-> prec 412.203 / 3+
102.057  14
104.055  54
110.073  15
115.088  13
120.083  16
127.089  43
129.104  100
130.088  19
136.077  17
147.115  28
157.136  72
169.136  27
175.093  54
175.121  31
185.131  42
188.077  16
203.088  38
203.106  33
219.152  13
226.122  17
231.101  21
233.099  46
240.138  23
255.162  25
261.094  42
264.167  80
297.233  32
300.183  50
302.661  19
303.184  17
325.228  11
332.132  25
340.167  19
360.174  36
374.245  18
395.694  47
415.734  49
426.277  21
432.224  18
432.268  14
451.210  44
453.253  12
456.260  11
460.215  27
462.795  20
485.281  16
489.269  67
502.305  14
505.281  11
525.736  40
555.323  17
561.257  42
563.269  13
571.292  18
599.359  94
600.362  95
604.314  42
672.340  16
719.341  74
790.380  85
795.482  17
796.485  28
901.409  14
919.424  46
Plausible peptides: {"IAMEAN[Deamidated]GDKER": 0.99}
Modified residues: deamidation on N6
Elemental formula: C49H83N15O20S
Calculated mass: 1233.5660 Da
Matched intensity: 35%
Bond coverage: 7 of 10
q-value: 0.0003
From protein: Anaerobic ribonucleoside-triphosphate reductase (nrdD, A0AAW9K2U6)
Precursor neutral mass: 1233.587 Da
Residues whose order the peaks leave open: G7-E10
Matched peaks:
immonium E	102.057
immonium M	104.055
a2	157.136
y1	175.121
b2	185.131
y5++	302.661
int. AME	332.132
y6++	360.174
y7++	395.694
y8-H2O++	451.210
y8++	460.215
y9++	525.736
y10++	561.257
y5	604.314
y6	719.341
y7	790.380
y8-H2O	901.409
y8	919.424

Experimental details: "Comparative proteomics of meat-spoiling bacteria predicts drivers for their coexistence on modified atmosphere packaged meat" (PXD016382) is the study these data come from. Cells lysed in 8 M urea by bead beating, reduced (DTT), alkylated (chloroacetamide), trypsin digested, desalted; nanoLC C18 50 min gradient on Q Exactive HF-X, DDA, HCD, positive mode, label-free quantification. Sample details: material: bacterial cells; medium: meat simulation medium; time: exponential growth phase. The peptides result from digestion with trypsin. Fragment spectra were generated by HCD and measured on Q Exactive HF-X.